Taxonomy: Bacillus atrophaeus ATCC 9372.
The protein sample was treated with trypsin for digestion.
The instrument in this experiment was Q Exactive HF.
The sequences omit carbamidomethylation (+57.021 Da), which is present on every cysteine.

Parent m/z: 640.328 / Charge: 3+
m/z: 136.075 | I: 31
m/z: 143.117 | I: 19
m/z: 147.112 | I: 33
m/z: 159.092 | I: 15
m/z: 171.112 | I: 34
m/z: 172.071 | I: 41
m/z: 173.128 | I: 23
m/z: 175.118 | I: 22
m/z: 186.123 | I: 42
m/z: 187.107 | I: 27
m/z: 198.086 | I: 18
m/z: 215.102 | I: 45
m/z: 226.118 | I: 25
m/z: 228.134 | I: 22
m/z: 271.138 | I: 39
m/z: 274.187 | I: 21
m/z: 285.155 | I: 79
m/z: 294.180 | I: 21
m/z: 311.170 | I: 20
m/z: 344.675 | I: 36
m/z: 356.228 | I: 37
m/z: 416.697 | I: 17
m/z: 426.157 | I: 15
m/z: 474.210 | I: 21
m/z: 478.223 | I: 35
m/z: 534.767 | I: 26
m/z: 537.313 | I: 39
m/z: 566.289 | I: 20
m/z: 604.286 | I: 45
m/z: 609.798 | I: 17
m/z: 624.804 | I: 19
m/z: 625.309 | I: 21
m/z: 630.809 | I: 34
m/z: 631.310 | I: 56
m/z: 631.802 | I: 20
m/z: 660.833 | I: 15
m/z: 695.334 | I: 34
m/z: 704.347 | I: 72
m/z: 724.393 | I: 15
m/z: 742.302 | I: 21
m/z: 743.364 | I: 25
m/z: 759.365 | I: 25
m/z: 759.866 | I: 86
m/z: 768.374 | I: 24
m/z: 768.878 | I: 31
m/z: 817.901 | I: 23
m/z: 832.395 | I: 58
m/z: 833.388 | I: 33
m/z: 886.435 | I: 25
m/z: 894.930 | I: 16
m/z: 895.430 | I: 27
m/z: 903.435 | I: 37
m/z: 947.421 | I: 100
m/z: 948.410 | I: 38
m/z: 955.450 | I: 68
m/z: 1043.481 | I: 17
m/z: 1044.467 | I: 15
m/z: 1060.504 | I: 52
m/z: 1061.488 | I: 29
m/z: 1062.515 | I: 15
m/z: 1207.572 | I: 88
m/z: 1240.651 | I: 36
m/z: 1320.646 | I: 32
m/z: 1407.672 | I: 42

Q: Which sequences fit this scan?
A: IGNVQSIFIDHENGTFK
Confidence: 99%

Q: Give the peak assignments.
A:
  143.117 a2
  147.112 y1
  171.112 b2
  172.071 int(GN)
  228.134 int(VQ)
  271.138 int(GNV)
  285.155 b3
  294.180 y2
  416.697 y7^2
  474.210 y8^2
  566.289 y5
  604.286 y10^2
  660.833 y11^2
  695.334 y6
  704.347 y12^2
  759.365 y13-H2O^2
  759.866 y13-NH3^2
  768.374 y13^2
  768.878 y13^2+i
  817.901 y14^2
  832.395 y7
  894.930 y16-NH3^2
  895.430 y16-NH3^2+i
  903.435 y16^2
  947.421 y8
  1043.481 y9-NH3
  1060.504 y9
  1207.572 y10
  1320.646 y11
  1407.672 y12

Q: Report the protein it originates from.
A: Glutathione hydrolase proenzyme (BATR1942_07295, A0ABM5LWZ3), residues 552 to 568.

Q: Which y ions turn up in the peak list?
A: y1, y2, y5, y6, y7, y8, y9, y10, y11, y12, y13, y14 and y16.